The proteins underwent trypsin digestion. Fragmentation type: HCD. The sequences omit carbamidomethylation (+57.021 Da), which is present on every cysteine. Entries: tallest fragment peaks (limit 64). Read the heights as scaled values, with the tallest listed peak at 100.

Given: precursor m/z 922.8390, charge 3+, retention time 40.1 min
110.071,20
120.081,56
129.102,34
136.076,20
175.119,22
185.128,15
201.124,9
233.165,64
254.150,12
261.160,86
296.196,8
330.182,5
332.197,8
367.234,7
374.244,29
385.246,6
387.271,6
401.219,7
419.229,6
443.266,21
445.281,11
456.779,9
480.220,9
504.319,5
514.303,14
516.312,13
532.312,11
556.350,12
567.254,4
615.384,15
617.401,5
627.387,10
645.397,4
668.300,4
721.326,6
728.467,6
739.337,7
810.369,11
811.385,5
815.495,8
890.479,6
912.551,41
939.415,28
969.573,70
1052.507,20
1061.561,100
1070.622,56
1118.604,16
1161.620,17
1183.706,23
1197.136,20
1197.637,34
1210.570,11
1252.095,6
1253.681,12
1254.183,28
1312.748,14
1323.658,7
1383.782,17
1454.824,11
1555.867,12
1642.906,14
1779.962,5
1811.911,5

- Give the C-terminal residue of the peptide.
  Arginine (R)

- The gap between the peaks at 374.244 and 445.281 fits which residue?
  The observed gap, 71.037, agrees with the residue mass of alanine (A), 71.037.

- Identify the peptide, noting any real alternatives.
  LFLASLPGSTHSTAAELTGPSLVEVLR
Assignment confidence: 99%
Alternatives: -

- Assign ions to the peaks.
  1061.56,y21++
261.16,b2
969.57,y9
233.17,a2
1070.62,y10
120.08,imm(F)
912.55,y8
1197.64,y24++ isotope
374.24,b3
1254.18,y25++ isotope
1183.71,y11
175.12,y1
1197.14,y24++
110.07,imm(H)
1161.62,y23++
1383.78,y13
185.13,int. LA
615.38,y5
1642.91,y16
1312.75,y12
514.30,b5-H2O
516.31,y4
1253.68,y25++
1555.87,y15
532.31,b5
445.28,b4
1454.82,y14
627.39,b6-H2O
456.78,y8++
480.22,int. PGSTH
201.12,int. SL
815.50,y7
332.20,int. FLA
419.23,int. FLAS
387.27,y3
890.48,y17++
385.25,int. LASL
728.47,y6
504.32,a5
1779.96,y17
617.40,a6
645.40,b6
567.25,int. PGSTHS

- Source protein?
  PAS domain-containing serine/threonine-protein kinase (PASK, Q96RG2), residues 945 to 971.